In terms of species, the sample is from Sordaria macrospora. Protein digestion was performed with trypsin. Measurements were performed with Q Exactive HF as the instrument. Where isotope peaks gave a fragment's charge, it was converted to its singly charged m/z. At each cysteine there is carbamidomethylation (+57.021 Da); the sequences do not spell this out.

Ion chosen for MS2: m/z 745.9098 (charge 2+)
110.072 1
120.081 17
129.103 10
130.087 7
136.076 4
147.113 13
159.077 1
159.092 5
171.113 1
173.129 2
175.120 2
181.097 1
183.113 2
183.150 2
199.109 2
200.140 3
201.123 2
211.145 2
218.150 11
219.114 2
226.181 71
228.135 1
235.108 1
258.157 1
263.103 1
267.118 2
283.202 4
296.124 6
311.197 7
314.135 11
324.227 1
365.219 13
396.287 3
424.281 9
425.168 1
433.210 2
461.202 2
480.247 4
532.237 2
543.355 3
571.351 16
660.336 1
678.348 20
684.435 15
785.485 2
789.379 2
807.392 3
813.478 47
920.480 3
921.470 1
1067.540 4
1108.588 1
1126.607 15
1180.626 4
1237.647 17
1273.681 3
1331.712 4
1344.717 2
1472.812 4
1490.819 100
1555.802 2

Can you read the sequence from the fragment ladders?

The precursor, m/z 745.9098 with charge state 2+, has neutral mass 1489.805 Da.

Starting from water plus a proton (19.018), the y series reads from the C-terminus:
y1 147.113: +128.095 = K
y2 218.150: +71.037 = A
y3 365.219: +147.069 = F
y4 480.247: +115.028 = D
y6 678.348: +198.101 = maybe P + T; order not shown
y7 807.392: +129.044 = E
y8 920.480: +113.088 = L/I
y9 1067.540: +147.060 = F
y10 1180.626: +113.086 = L/I
y11 1237.647: +57.021 = G
MH+ minus the last y ion: 253.17 = maybe P + R; order not shown

b ions in order from the N-terminus, measured from a proton (1.007):
b 1126.607: +1125.600 = unidentified residues
b 1344.717: +218.110 = maybe A + F; order not shown
Last b ion to whole peptide (MH+, less water): 128.08 = K

Reading, N- to C-terminus: <253.17>GLFLE<198.101>DFAK (unresolved stretches are given as masses). Leu and Ile weigh the same, so both are written L.

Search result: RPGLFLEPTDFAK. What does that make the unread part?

253.17: RP, 253.154 by calculation
198.101: PT, 198.100 by calculation
The whole peptide comes to 1489.793 Da, against 1489.805 measured.

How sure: probable
Identified fragments: 120.081: immonium F | 129.103: y_1-H2O+ | 130.087: y_1-NH3+ | 147.113: y_1+ | 200.140: y_2-H2O+ | 201.123: y_2-NH3+ | 218.150: y_2+ | 296.124: int. PTD-H2O | 314.135: int. PTD | 365.219: y_3+ | 461.202: int. PTDF | 480.247: y_4+ | 660.336: y_6-H2O+ | 678.348: y_6+ | 789.379: y_7-H2O+ | 807.392: y_7+ | 920.480: y_8+ | 1067.540: y_9+ | 1108.588: b_10-H2O+ | 1126.607: b_10+ | 1180.626: y_10+ | 1237.647: y_11+ | 1344.717: b_12+